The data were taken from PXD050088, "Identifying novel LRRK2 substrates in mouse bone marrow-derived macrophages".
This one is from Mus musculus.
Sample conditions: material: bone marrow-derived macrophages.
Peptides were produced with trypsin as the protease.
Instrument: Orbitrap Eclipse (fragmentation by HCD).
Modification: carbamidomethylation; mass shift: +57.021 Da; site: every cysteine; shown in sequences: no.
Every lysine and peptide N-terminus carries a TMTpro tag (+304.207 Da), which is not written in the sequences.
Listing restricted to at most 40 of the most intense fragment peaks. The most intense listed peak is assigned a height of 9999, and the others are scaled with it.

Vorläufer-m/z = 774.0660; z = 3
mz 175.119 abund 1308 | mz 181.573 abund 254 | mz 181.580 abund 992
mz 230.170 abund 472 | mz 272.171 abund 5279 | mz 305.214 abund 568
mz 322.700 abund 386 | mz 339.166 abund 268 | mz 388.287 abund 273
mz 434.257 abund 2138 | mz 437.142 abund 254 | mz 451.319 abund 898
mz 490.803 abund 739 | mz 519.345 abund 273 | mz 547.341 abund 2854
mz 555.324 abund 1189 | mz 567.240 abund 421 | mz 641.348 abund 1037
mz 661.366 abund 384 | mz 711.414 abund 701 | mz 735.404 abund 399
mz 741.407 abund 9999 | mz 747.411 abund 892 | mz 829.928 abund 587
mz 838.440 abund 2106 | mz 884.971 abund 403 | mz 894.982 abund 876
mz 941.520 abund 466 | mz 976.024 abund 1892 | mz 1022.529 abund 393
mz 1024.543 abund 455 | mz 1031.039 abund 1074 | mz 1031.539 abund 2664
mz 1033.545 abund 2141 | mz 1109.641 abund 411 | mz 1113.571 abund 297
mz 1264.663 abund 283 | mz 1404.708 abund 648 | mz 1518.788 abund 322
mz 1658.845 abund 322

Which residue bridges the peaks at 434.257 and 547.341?
The gap equals 113.084 and corresponds to leucine or isoleucine (L/I), which has a residue mass of 113.084.

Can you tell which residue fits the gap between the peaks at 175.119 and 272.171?
A difference of 97.052 is observed; it matches proline (P), residue mass 97.053.

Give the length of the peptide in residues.
Peptide length = 18 residues.

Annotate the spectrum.
741.41 parent-H3PO4+++; 272.17 y2; 547.34 b2; 434.26 b1; 838.44 y16-H3PO4++; 976.02 b16-H3PO4++; 175.12 y1; 555.32 y10-H3PO4++; 641.35 y12-H3PO4++; 894.98 y17-H3PO4++; 490.80 y9-H3PO4++; 711.41 y7-H3PO4; 305.21 tag ion; 941.52 b6; 1024.54 b17-H3PO4++; 567.24 PPAEGD internal; 1109.64 y10-H3PO4; 884.97 b14++; 1113.57 b8; 519.35 a2

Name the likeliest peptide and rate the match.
{"ELPPAEGDELRGLSLS(+79.97)PR": 0.98}

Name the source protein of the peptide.
GRB10-interacting GYF protein 1 (Gigyf1, Q99MR1), residues 393 to 410.

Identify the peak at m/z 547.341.
The ion at m/z 547.341 is b2, corresponding to the first 2 residues (EL), charge 1+.